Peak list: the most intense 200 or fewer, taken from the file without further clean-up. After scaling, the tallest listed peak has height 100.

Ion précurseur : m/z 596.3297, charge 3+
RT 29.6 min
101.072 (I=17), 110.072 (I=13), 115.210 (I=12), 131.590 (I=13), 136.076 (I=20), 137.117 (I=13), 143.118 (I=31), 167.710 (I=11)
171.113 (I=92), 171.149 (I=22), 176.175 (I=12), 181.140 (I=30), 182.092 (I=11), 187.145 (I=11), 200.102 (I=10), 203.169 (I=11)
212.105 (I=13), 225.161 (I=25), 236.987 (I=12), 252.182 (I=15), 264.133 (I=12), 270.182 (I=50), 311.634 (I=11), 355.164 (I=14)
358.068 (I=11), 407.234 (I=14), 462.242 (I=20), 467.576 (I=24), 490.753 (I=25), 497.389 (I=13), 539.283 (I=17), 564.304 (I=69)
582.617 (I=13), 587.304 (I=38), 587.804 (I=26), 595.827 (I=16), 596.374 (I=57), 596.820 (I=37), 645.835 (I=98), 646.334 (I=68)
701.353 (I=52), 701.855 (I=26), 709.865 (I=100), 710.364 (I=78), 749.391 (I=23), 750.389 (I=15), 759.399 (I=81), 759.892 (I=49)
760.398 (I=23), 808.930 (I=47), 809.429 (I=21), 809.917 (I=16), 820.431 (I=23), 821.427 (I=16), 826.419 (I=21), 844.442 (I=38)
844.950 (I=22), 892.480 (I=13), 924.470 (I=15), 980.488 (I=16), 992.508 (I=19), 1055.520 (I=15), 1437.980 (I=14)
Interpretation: VAVVQYSGTGQQR(+6.02)PER(+6.02) - 0.99
Modifications: a heavy SILAC label on R13 and a heavy SILAC label on R16; Error: +8.3 ppm; Stretches of unproven order: V1-A2, S7-R13, P14-E15
Fragment annotation: 709.865 = y12++ | 645.835 = y11++ | 171.113 = b2 | 759.399 = y13++ | 710.364 = y12++ isotope | 564.304 = y10++ | 646.334 = y11++ isotope | 701.353 = y12-NH3++ | 270.182 = b3 | 808.930 = y14++ | 143.118 = a2 | 181.140 = y1 | 701.855 = y12-NH3++ isotope | 809.429 = y14++ isotope | 136.076 = Imm-Y | 101.072 = Imm-Q | 407.234 = y3

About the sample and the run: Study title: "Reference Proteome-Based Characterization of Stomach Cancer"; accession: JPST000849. This sample is of Homo sapiens origin. Quantitative proteomic characterization of stomach (gastric) cancer cell lines using a SILAC-labelled reference proteome as an internal standard. Several gastric cancer cell lines (SNU-1, SNU-5, SNU-16, MKN-45, MKN-74) were analysed with replicates and peptide fractionation. Conditions of this sample: strain: SNU-16; material: cells; health: stomach cancer; fraction: fraction 6. The digest was prepared with trypsin. Precursors were fragmented using HCD; instrument: Q Exactive.